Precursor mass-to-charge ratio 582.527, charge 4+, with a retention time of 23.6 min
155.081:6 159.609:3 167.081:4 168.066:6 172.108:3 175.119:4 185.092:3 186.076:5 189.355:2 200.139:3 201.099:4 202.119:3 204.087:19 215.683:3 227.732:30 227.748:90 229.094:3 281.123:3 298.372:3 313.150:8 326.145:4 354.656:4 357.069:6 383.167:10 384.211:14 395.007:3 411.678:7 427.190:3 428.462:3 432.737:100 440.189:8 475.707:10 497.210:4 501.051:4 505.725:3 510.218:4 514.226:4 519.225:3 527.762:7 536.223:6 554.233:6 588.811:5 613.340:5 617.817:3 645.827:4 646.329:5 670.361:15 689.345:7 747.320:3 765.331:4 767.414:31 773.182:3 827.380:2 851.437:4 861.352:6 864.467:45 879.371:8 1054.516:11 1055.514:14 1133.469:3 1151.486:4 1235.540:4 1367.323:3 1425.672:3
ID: GGGGPGGGGPGGGGASGGPSQPPGGGGPGIR - 0.99
PTMs: none
Explained intensity: 54%
Measured neutral mass: 2326.079 Da
Order not shown by the fragments: P10-G12, P19-Q21, G25-I30
Assigned peaks:
155.081: GP internal
167.081: PS-H2O internal
175.119: y1
185.092: PS internal
201.099: a4
229.094: b4
313.150: PSQ internal
326.145: b5
383.167: b6
384.211: y9++
432.737: y10++
440.189: b7
497.210: b8
536.223: b9-H2O
554.233: b9
588.811: y13++
613.340: y7
645.827: y15++
646.329: y15++ 13C
670.361: y8
689.345: y16++
747.320: b12-H2O
765.331: b12
767.414: y9
861.352: b14-H2O
864.467: y10
879.371: b14
1133.469: b18-H2O
1151.486: b18

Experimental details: Digestion: trypsin. The fragments were produced by HCD.